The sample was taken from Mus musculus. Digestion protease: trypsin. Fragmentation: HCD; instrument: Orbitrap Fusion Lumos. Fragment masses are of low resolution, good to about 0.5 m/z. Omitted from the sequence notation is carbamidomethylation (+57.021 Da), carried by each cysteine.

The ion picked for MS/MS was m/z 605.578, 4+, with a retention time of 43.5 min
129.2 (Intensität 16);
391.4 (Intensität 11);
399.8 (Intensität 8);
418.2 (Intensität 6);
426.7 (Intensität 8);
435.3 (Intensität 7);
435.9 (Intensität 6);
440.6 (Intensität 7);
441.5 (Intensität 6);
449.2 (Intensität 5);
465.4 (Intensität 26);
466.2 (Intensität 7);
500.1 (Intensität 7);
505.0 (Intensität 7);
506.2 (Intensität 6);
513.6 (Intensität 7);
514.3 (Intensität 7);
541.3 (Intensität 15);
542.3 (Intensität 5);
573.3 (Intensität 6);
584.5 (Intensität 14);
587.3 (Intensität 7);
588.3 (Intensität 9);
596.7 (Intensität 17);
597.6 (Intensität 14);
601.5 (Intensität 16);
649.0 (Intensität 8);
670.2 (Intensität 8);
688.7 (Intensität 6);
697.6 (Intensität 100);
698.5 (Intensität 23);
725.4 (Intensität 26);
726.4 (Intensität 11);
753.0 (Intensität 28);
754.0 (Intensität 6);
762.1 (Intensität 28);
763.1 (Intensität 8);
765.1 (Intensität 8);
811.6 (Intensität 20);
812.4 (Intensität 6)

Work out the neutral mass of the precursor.
The expression (m/z − 1.00728) × 4 evaluates to 2418.283 Da.

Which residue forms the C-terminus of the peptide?
Arginine, R.

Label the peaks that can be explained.
  399.8 b(7)++
  449.2 b(8)++
  465.4 y(13)+++
  541.3 y(5)
  584.5 y(11)++
  649.0 y(12)++
  670.2 b(6)
  697.6 y(13)++
  725.4 y(7)
  726.4 y(7) iso1
  753.0 y(14)-H2O++
  762.1 y(14)++
  811.6 y(15)++

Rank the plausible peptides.
KVKDAQQVEPEGQEKPSPAVVR
Match probability: 99%